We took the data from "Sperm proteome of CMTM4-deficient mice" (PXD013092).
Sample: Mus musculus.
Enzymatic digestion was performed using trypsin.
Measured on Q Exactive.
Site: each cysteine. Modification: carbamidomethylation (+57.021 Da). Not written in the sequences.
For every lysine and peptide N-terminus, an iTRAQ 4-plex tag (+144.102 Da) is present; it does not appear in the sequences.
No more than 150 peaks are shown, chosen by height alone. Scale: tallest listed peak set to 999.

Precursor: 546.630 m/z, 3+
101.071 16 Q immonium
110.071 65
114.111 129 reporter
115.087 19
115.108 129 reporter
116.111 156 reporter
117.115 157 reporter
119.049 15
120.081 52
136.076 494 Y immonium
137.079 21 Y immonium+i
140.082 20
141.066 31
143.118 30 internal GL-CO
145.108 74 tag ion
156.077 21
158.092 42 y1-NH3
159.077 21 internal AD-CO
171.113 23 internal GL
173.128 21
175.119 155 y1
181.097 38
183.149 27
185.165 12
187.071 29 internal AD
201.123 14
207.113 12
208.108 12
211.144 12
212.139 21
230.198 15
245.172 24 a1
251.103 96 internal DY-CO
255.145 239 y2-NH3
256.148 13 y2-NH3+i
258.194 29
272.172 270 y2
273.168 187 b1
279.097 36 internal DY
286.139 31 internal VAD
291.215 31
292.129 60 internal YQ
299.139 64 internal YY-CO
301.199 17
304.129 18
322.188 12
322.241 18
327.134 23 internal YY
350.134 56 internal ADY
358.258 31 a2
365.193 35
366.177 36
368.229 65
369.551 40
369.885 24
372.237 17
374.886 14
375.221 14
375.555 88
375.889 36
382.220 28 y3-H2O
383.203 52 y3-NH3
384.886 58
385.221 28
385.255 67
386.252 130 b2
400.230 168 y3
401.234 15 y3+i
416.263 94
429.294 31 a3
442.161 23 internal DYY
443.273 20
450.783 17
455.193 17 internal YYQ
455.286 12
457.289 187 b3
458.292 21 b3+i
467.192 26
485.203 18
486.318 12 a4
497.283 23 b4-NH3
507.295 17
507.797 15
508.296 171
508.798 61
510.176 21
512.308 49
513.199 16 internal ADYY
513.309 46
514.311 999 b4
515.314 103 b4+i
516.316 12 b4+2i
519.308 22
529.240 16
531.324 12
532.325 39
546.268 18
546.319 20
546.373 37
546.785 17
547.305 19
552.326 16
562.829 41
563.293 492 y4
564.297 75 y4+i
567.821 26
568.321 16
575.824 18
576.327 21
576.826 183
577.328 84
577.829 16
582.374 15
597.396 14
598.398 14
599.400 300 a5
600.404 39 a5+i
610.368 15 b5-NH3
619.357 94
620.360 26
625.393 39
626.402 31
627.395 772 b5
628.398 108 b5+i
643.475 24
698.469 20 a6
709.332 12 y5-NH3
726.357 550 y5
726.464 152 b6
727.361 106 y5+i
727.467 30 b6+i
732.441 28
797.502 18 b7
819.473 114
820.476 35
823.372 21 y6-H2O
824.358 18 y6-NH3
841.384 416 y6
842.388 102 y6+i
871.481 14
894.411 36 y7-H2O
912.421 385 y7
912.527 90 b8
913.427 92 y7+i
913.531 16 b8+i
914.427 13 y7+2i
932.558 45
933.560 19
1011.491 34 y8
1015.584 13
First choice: QLAGLVADYYQPR
Posterior probability: 99%
Elemental formula: C72[13C]3H116N19[15N]O21 | Calculated monoisotopic mass: 1636.8695 Da | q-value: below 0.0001 | Organism: Mus musculus | Observed mass: 1636.868 Da | Residues the ladder does not order: none